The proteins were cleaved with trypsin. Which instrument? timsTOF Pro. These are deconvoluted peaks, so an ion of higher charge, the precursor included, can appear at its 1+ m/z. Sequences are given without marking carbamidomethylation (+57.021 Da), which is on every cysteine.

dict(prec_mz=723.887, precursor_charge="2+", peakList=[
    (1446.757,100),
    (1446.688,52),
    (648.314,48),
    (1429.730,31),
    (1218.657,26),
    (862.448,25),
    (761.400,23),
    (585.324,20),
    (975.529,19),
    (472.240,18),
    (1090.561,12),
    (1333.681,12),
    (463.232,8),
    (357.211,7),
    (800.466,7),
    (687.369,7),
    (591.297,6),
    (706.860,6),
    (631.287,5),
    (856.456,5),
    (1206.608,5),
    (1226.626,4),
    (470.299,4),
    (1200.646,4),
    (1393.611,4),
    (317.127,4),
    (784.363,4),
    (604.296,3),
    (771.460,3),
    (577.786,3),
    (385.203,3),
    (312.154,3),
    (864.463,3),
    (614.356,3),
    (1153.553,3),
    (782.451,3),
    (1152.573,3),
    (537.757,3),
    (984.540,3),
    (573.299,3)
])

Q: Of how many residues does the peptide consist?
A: The peptide has 13 residues.

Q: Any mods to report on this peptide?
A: No, there is none to report.

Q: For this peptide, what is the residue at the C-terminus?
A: K (lysine).

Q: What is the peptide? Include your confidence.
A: LDKDLTIGQMQGK (secure, 99%)

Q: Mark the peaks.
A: 1446.76 (prec), 648.31 (y6), 1218.66 (y11), 862.45 (y8), 761.40 (y7), 585.32 (b5), 975.53 (y9), 472.24 (b4), 1090.56 (y10), 1333.68 (y12), 463.23 (y4), 357.21 (b3), 591.30 (y5), 631.29 (y6-NH3), 1226.63 (b11-NH3), 1200.65 (y11-H2O), 317.13 (internal GQM), 984.54 (b9)

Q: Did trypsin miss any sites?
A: Cleavage did not occur after K3; the total is 1.